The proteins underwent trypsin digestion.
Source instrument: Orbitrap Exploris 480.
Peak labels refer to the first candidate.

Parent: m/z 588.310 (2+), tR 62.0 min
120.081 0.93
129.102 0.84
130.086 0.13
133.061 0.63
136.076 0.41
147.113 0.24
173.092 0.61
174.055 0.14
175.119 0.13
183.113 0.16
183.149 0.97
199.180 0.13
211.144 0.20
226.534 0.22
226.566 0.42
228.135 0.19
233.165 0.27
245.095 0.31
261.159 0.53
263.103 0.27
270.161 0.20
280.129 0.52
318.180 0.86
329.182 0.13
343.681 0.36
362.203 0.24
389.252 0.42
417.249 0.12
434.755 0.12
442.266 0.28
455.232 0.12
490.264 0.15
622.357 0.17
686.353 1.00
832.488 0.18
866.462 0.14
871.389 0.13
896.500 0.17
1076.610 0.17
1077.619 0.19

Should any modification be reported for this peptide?
Reportable modification: yes; oxidation on M6.

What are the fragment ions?
m/z 686.353: b6+
m/z 120.081: immonium F
m/z 133.061: y1+
m/z 261.159: b5-H2O++
m/z 280.129: y2+
m/z 343.681: b6++
m/z 442.266: b4+
m/z 263.103: y2-NH3+
m/z 270.161: b5++
m/z 832.488: b8-CH4SO+
m/z 622.357: b6-CH4SO+
m/z 183.113: b2-NH3+
m/z 490.264: y4+
m/z 329.182: b3+
m/z 455.232: int LPM(+15.99)P

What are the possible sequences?
KAELPM(+15.99)PIFN - firm

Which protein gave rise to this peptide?
ABC-type dipeptide transport system, periplasmic component (Ferpe_2007, H9UEW1), residues 490 to 499.